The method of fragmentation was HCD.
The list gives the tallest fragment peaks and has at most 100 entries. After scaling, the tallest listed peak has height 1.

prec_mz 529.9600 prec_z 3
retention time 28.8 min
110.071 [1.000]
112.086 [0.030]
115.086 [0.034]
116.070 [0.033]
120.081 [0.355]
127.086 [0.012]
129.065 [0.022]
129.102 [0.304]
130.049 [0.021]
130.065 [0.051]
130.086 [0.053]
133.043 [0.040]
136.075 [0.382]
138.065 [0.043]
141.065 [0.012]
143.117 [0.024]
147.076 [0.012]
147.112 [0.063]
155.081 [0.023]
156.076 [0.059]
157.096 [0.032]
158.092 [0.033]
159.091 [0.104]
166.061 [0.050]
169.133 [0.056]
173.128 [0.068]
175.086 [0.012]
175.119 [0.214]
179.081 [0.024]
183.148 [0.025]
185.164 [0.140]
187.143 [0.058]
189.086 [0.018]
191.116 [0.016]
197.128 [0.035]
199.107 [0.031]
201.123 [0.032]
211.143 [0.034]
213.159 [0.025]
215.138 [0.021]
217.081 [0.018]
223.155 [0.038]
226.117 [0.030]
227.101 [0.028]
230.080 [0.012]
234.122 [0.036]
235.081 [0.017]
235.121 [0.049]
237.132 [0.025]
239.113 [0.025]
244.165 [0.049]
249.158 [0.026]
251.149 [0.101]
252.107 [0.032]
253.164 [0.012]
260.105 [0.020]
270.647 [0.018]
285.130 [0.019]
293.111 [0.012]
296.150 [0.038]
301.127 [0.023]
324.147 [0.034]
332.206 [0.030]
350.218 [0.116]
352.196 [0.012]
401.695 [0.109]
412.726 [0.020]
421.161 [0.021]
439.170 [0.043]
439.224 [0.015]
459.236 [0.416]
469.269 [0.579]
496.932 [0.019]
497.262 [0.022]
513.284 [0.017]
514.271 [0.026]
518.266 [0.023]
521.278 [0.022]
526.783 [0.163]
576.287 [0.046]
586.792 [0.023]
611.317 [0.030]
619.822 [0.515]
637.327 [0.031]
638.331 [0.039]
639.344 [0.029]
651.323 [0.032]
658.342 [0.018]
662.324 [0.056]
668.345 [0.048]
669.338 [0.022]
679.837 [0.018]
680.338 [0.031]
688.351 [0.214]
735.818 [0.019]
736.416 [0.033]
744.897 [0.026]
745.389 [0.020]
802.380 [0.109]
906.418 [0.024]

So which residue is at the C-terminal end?
Arginine, symbol R.

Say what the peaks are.
ion	m/z
y(1) +R	175.119
y(6)	514.271
y(8) +GP	668.345
y(9)^2 +R	412.726
y(10)^2 +L	469.269
y(11)^2 +D	526.783
y(12)^2 +W	619.822
y(13)^2 +H	688.351
y(13)^3	459.236
y(14)^2 +L	744.897
y(14)^3	496.932
b(2) +VL	213.159
b(3) +H	350.218
b(5) +WD	651.323
y(1)-17	158.092
y(11)-17^2	518.266
y(13)-17^2	679.837
b(3)-18	332.206
a(2)	185.164
internal GP-28	127.086
internal GP	155.081
internal LH-28	223.155
internal GPA	226.117
internal LH	251.149
internal HW-28	296.150
internal HW	324.147
internal HWD	439.170
Imm-H	110.071
Imm-R-17	112.086
Imm-W	159.091
y(14)^3+i	497.262

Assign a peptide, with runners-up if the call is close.
VLHWDLRGPGGGPAR
Assignment confidence: good